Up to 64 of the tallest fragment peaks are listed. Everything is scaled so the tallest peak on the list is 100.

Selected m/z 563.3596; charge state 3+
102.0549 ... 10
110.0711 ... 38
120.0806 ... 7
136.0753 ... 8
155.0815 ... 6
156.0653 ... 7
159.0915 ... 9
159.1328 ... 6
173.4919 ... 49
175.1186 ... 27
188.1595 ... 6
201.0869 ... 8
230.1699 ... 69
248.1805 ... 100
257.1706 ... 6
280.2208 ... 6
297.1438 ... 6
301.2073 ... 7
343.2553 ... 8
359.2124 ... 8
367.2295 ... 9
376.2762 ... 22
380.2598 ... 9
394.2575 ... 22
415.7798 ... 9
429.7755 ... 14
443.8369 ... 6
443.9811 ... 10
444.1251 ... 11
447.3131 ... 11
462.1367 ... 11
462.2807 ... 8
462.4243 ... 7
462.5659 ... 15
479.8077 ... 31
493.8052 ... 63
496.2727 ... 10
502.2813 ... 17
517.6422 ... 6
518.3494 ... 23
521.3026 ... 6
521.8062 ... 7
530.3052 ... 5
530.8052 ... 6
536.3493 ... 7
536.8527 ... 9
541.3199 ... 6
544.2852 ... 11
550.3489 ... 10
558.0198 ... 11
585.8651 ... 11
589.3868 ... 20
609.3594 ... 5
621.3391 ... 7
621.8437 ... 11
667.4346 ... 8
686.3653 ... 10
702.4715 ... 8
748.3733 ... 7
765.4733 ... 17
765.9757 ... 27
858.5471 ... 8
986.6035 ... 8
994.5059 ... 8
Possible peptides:
- [TMT6plex]-K[TMT6plex]GNDIIAAAK[TMT6plex] 98%
Elemental formula: C67[13C]12H137N16[15N]3O20
Monoisotopic mass: 1687.0601 Da
Intensity explained: 26%
Cleavages seen: 5 of 9
Measured neutral mass: 1687.057 Da
Residues whose order the peaks leave open: K1-I5
Labelled peaks:
230.17  intact tag
493.81  b5++
518.35  y3
376.28  y1
589.39  y4
447.31  y2
585.87  b7++
550.35  b6++
986.60  b5
702.47  y5

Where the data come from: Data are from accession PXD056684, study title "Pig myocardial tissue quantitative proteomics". The sample originates from Sus scrofa domesticus. Recorded for this sample: strain: Large White; material: myocardial tissue. Proteins were subjected to digestion with trypsin. Mass spectrometer: Orbitrap Fusion. Fragmentation method: HCD.